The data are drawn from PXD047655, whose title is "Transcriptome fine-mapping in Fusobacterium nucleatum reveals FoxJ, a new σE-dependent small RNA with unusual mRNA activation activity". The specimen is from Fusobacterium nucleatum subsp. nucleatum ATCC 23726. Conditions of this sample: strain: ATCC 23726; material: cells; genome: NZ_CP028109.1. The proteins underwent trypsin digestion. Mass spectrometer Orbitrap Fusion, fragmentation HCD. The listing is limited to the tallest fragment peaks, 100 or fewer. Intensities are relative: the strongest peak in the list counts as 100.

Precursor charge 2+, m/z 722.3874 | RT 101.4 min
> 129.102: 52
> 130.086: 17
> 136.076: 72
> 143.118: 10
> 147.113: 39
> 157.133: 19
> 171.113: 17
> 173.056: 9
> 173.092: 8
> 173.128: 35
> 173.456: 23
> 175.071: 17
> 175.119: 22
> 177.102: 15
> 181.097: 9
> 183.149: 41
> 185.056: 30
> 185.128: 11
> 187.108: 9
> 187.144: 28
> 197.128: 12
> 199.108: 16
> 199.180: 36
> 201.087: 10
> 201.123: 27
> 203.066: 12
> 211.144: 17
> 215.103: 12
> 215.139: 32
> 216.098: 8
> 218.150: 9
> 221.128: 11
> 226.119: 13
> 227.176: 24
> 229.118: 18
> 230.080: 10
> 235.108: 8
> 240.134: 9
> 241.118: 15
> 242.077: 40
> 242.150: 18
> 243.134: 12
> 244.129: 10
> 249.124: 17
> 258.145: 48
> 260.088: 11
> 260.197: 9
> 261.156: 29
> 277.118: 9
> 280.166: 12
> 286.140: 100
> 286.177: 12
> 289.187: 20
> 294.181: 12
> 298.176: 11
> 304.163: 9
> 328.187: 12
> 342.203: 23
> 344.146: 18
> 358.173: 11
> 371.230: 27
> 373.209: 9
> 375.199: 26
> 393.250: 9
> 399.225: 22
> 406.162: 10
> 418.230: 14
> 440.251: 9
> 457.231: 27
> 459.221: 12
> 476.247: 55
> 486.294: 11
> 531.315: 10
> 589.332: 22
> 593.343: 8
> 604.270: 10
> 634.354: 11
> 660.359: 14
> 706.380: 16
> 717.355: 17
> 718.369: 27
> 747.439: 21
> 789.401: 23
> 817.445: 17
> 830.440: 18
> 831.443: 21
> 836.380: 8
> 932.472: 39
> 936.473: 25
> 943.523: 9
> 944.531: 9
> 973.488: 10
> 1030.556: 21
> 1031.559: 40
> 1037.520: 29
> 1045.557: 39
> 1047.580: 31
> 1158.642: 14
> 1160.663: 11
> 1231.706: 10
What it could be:
* N[+0.9840]GIILDVEITNNK 0.98
Calculated mass: 1442.7617 Da
Precursor error: -1.0 ppm
Intensity explained: 35%
Bond coverage: 11 of 12
Protein: Urocanate reductase (HMPREF0397_1462, D5RE27)
Position in protein: 43-55
Precursor neutral mass: 1442.760 Da
Peak identities:
ion	m/z
y1-H2O+	129.102
y1-NH3+	130.086
y1+	147.113
b2+	173.056
y2-NH3+	244.129
a3+	258.145
y2+	261.156
b3+	286.140
internal LDV	328.187
internal ILD	342.203
internal DVE	344.146
y3-NH3+	358.173
a4+	371.230
y3+	375.199
b4+	399.225
internal LDVE	457.231
y4-NH3+	459.221
y4+	476.247
y5+	589.332
y6+	718.369
y7+	817.445
y8+	932.472
y9+	1045.557
y10+	1158.642